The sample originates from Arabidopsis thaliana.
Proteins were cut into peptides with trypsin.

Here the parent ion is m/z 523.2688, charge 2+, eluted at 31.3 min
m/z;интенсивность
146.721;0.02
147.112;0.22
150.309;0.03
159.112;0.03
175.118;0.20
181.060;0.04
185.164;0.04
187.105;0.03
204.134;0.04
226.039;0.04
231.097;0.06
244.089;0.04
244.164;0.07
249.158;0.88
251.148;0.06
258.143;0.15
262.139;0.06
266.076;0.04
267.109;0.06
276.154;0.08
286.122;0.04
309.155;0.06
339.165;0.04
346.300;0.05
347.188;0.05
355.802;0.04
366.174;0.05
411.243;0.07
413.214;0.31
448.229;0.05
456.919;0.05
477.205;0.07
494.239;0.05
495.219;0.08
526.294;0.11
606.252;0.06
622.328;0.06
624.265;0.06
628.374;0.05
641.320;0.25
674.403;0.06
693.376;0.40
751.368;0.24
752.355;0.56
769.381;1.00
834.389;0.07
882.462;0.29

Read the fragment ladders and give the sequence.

The precursor at m/z 523.2688, charge 2+, has a neutral mass of 1044.523 Da.

In the y series, reading runs from the C-terminus and begins at water plus a proton (19.018):
y1 147.112: +128.094 = K
y2 276.154: +129.042 = E
y3 413.214: +137.060 = H
y4 526.294: +113.080 = L/I
y5 641.320: +115.026 = D
y6 769.381: +128.061 = Q
y7 882.462: +113.081 = L/I
From the last y ion up to MH+: 163.07 = Y

YLQDLHEK matches; calculated mass 1044.524 Da. These steps cannot tell L from I.

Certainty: 99%
Peak assignments:
769.381: y6
249.158: a2
752.355: y6-NH3
413.214: y3
882.462: y7
641.320: y5
751.368: y6-H2O
147.112: y1
258.143: y2-H2O
526.294: y4
276.154: y2
495.219: int. DLHE
251.148: int. LH
267.109: int. HE
366.174: int. DLH
244.089: int. QD